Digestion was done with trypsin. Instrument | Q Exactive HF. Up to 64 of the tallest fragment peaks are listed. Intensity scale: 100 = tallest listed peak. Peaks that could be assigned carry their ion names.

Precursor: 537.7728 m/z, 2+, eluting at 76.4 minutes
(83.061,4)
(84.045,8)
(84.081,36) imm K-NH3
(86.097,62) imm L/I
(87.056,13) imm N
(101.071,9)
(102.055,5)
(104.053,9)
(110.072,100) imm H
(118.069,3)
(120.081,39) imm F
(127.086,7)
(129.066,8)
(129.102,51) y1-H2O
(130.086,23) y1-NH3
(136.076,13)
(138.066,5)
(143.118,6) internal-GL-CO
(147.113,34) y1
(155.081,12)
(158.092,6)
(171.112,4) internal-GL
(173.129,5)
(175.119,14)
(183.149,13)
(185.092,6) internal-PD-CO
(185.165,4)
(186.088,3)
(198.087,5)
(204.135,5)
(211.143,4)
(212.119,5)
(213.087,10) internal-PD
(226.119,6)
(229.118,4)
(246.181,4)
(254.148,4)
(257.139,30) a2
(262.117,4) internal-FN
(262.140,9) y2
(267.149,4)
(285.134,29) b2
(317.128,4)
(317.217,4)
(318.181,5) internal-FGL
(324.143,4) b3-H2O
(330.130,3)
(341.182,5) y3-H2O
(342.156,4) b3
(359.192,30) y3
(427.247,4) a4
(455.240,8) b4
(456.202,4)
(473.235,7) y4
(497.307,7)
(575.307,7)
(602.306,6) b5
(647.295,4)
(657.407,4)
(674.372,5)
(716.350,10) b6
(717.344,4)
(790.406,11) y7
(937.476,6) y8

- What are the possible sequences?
    HFGLFNPDK - 0.98

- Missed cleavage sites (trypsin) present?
  None were missed.

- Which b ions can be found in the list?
  b2, b3, b4, b5 and b6.